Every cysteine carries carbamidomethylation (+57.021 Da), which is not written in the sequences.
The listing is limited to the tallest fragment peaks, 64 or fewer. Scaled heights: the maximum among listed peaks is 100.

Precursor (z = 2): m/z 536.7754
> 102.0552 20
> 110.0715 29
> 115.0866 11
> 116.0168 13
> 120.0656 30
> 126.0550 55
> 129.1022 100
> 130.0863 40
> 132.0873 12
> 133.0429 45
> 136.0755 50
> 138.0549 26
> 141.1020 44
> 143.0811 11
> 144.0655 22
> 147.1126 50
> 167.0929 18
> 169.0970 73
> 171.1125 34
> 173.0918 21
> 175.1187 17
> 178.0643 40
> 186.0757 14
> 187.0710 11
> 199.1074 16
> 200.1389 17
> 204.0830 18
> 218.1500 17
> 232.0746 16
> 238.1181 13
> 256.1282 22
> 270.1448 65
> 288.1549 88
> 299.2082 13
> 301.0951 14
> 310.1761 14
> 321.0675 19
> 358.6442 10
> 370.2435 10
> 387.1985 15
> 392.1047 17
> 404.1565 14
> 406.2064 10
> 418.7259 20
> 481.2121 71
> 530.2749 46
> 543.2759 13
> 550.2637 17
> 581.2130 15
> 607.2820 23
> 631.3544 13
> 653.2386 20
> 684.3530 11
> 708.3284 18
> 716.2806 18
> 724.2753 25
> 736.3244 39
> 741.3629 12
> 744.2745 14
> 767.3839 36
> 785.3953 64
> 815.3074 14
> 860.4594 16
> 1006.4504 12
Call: KAVACPGTPAT, probability 0.99
Modified residues: only the fixed ones
Molecular formula: C45H77N13O15S
Error: -1.9 ppm
Backbone bonds with an ion: 7 of 10
Protein: Mucin-5B (MUC5B, Q9HC84)
Taxon: Homo sapiens
Precursor neutral mass: 1071.536 Da
Cleavage: one end was not made by the enzyme
Order not shown by the fragments: K1-A2, P6-G7, P9-A10
What each peak is:
- y1, 120.0656
- y3, 288.1549
- y6, 543.2759
- b2, 200.1389
- b3, 299.2082
- b4, 370.2435
- b5, 530.2749
- b7, 684.3530
- b8, 785.3953
- y1-H2O, 102.0552
- y2-H2O, 173.0918
- y3-H2O, 270.1448
- b8-H2O, 767.3839
- int(PGT-H2O), 238.1181
- int(PGT), 256.1282
- immonium C(cam), 133.0429

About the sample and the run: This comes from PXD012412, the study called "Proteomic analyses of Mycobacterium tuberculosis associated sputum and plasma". Species listed for the study: Mycobacterium tuberculosis and Homo sapiens. Proteomic survey of sputum and blood plasma from people with active tuberculosis, latent tuberculosis and healthy individuals, aiming to find biomarkers that distinguish infection outcomes. Conditions of this sample: extract: FASP tryptic digest. Proteins were proteolysed with trypsin. Tandem mass spectra were obtained on Q Exactive by means of HCD fragmentation.